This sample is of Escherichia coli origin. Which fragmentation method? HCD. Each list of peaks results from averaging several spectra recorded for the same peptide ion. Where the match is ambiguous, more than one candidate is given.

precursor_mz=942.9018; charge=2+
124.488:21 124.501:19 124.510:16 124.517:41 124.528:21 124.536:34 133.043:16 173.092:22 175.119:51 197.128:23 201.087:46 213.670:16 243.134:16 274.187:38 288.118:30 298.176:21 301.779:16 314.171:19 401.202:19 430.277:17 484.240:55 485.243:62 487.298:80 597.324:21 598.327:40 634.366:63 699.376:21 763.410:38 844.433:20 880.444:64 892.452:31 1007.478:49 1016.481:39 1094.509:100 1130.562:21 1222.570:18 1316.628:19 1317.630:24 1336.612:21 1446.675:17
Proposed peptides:
* RCEC[Carbamidomethyl]NQSDEEFGGVVR, probability 0.99
Modifications: carbamidomethylation on C4 | Theoretical neutral mass: 1883.7890 Da | Share of listed intensity explained: 40% | Bonds covered: 11 of 15 | Taxon: Escherichia coli
Fragment ions: 133.043 (imm C(cam)), 175.119 (y1), 274.187 (y2), 430.277 (y4), 487.298 (y5), 634.366 (y6), 763.410 (y7), 892.452 (y8), 1007.478 (y9), 1094.509 (y10), 1222.570 (y11), 1336.612 (y12)